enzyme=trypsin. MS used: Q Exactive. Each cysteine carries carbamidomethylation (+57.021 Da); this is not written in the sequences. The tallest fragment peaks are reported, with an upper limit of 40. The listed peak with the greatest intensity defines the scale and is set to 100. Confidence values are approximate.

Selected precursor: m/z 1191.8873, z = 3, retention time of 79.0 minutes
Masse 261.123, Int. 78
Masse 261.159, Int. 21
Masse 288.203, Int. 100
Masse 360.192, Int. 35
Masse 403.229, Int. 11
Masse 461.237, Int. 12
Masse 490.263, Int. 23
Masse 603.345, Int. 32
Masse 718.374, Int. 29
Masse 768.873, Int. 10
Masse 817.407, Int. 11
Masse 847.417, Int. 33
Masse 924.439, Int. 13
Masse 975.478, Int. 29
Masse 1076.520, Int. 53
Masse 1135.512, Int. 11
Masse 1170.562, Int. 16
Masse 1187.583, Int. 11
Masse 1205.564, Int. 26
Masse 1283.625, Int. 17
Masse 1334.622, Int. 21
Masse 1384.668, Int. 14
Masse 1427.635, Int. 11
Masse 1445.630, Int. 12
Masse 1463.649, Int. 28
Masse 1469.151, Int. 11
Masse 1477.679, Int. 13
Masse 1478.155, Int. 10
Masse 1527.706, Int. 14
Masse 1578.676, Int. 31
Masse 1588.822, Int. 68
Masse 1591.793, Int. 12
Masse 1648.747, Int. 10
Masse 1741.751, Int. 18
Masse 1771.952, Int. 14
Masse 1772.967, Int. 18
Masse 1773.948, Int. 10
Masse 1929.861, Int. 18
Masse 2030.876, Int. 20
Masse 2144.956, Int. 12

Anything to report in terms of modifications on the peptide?
No, there is none to report.

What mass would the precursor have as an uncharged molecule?
3572.640 Da [(m/z − 1.00728) × 3].

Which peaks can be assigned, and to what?
288.203 (y2 +LR), 403.229 (y3 +D), 490.263 (y4 +S), 603.345 (y5 +I), 718.374 (y6 +D), 847.417 (y7 +E), 975.478 (y8 +Q), 1076.520 (y9 +T), 1205.564 (y10 +E), 1334.622 (y11 +E), 1463.649 (y12 +E), 1578.676 (y13 +D), 1741.751 (y14 +Y), 2030.876 (y17 +TST), 261.159 (b2 +LF), 1445.630 (y12-H2O), 1469.151 (y25-NH3++), 1648.747 (y28-NH3++), 261.123 (PY internal), 360.192 (PYV internal), 461.237 (PYVT internal)

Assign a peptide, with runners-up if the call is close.
1. LFPYVTENIESHLTSTYDEEETQEDISDLR [secure, 99%]